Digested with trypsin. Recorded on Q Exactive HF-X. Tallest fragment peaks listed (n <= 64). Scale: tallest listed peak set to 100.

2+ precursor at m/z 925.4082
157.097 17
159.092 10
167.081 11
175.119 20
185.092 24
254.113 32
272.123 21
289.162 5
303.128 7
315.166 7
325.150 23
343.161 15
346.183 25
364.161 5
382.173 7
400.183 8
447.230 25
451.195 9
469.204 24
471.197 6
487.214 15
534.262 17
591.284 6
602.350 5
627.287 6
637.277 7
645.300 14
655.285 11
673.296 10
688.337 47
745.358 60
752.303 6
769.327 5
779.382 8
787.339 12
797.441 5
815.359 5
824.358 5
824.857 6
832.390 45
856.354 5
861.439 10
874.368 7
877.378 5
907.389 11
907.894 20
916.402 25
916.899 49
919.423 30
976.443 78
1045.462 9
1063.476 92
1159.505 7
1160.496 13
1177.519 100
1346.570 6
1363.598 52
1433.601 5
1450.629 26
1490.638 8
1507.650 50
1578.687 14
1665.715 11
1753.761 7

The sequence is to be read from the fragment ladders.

The precursor sits at m/z 925.4082 with charge 2+, so the neutral mass is 1848.802 Da.

The y series goes from the C-terminus, and its starting value is water plus a proton (19.018):
y1 175.119: +156.101 = R
y2 289.162: +114.043 = N
y3 346.183: +57.021 = G
y4 447.230: +101.047 = T
y5 534.262: +87.032 = S
y6 591.284: +57.022 = G
y7 688.337: +97.053 = P
y8 745.358: +57.021 = G
y9 832.390: +87.032 = S
y10 919.423: +87.033 = S
y11 976.443: +57.020 = G
y12 1063.476: +87.033 = S
y13 1177.519: +114.043 = N
y14 1363.598: +186.079 = W
y15 1450.629: +87.031 = S
y16 1507.650: +57.021 = G
y17 1578.687: +71.037 = A
y18 1665.715: +87.028 = S
Gap from the last y ion to MH+: 184.09 = a gap consistent with P + S

b ions, from the N-terminus, starting at a proton (1.007):
b2 185.092: +184.085 = a gap consistent with P + S
b3 272.123: +87.031 = S
b4 343.161: +71.038 = A
b5 400.183: +57.022 = G
b6 487.214: +87.031 = S
b7 673.296: +186.082 = W
b8 787.339: +114.043 = N
b9 874.368: +87.029 = S

From these steps alone: [184.085]SAGSWNSGSSGPGSTGNR.

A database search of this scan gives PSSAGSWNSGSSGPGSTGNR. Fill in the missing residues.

PS accounts for the 184.085 gap (calc. 184.085).
Total: 1848.799 Da calculated, 1848.802 Da from the precursor.

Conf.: 0.99
Explained peaks: 157.097 a2 | 159.092 W immonium | 167.081 b2-H2O | 175.119 y1 | 185.092 b2 | 254.113 b3-H2O | 272.123 b3 | 289.162 y2 | 303.128 int SSAG | 315.166 a4 | 325.150 b4-H2O | 343.161 b4 | 346.183 y3 | 382.173 b5-H2O | 400.183 b5 | 447.230 y4 | 469.204 b6-H2O | 487.214 b6 | 534.262 y5 | 591.284 y6 | 645.300 a7 | 655.285 b7-H2O | 673.296 b7 | 688.337 y7 | 745.358 y8 | 769.327 b8-H2O | 787.339 b8 | 815.359 y9-NH3 | 824.358 y18-H2O(2+) | 824.857 y18-NH3(2+) | 832.390 y9 | 856.354 b9-H2O | 874.368 b9 | 916.402 precursor-H2O(2+) | 916.899 precursor-NH3(2+) | 919.423 y10 | 976.443 y11 | 1045.462 y12-H2O | 1063.476 y12 | 1159.505 y13-H2O | 1160.496 y13-NH3 | 1177.519 y13 | 1346.570 y14-NH3 | 1363.598 y14 | 1433.601 y15-NH3 | 1450.629 y15 | 1507.650 y16 | 1578.687 y17 | 1665.715 y18